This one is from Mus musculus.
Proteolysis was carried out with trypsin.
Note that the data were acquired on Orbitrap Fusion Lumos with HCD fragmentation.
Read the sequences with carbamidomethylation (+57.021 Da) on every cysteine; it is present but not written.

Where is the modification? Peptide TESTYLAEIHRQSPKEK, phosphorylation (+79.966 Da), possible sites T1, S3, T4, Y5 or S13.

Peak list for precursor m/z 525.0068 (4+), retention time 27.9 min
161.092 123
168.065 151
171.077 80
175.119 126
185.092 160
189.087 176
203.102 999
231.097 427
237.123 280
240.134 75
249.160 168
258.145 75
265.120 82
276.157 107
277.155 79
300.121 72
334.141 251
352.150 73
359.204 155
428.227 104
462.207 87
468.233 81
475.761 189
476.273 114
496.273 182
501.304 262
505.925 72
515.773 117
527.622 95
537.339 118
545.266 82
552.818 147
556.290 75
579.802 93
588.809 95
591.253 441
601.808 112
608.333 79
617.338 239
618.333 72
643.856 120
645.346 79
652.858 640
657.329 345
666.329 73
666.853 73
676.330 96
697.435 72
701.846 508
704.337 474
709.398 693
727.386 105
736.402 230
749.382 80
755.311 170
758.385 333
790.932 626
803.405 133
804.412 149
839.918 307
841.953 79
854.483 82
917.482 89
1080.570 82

site: S13 | peptide: TESTYLAEIHRQS(ph)PKEK. Putting the modification on S13 matches y9++ at 601.808, y11++ at 701.846 and y12++ at 758.385; putting it on Y5 does not. Supporting ion data: y11++ at 701.846, y12++ at 758.385 and y13++ at 839.918. Fit: S13, not T4. y11++ at 701.846, y12++ at 758.385 and y13++ at 839.918: consistent with S13, not with S3.

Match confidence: 0.99
Fragment assignments:
a2 203.102
y12-H3PO4++ 709.398
y11-H3PO4++ 652.858
y13-H3PO4++ 790.932
y11++ 701.846
b2 231.097
y10-H2O++ 657.329
y12++ 758.385
y13++ 839.918
TY-CO internal 237.123
y4 501.304
STY-H2O internal 334.141
y10-H3PO4++ 617.338
y8-H3PO4++ 496.273
ST internal 189.087
YL-CO internal 249.160
y9-H3PO4++ 552.818
ST-CO internal 161.092
y9++ 601.808
y2 276.157
TY internal 265.120
y7-H3PO4 854.483
y8++ 545.266
y11+++ 468.233
ST-H2O internal 171.077
y12-H2O++ 749.382
YL internal 277.155
y2-H2O 258.145
y10++ 666.329
STY internal 352.150
b3-H2O 300.121
y12+++ 505.925